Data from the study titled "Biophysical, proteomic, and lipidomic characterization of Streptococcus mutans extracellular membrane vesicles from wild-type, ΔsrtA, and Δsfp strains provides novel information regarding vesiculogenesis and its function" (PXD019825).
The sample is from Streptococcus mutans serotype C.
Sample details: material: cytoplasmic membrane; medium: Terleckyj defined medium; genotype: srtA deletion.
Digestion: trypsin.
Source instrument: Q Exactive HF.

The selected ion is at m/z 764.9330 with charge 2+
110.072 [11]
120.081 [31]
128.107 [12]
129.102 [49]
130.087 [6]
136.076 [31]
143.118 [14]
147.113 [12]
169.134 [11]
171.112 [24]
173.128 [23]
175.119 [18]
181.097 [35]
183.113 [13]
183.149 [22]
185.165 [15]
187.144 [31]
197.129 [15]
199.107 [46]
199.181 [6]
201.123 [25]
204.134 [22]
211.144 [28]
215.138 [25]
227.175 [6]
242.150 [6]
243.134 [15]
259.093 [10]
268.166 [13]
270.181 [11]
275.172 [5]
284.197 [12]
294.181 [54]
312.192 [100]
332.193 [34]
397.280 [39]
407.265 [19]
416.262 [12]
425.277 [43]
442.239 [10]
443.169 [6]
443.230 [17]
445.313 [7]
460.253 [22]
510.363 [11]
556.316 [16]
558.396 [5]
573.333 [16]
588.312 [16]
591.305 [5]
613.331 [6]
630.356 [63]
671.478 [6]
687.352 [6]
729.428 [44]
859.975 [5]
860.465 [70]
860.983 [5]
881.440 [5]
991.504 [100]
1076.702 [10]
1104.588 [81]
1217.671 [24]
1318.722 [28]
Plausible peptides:
1. IPTIIMMVGLQGAGK (99%)
Modifications: none | Calculated mass: 1527.8517 Da | Error: -0.2 ppm | Bonds covered: 13 of 14 | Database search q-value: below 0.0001 | Protein's organism: Streptococcus mutans | Measured neutral mass: 1527.851 Da | Order taken from the database: I1-P2
Assigned peaks:
y_1-H2O	129.102
y_1-NH3	130.087
int GL-CO	143.118
y_1	147.113
int GL	171.112
int PT-H2O	181.097
a_2	183.149
int TI-CO	187.144
int TI-H2O	197.129
int PT	199.107
int II-CO	199.181
y_2	204.134
b_2	211.144
int TI	215.138
int II	227.175
int LQ	242.150
int VGL	270.181
y_3	275.172
a_3	284.197
b_3-H2O	294.181
b_3	312.192
y_4	332.193
a_4	397.280
b_4-H2O	407.265
b_4	425.277
y_5	460.253
int PTIIM	556.316
y_6	573.333
y_7-NH3	613.331
y_7	630.356
int PTIIMM	687.352
y_8	729.428
y_9	860.465
y_10	991.504
y_11	1104.588
y_12	1217.671
y_13	1318.722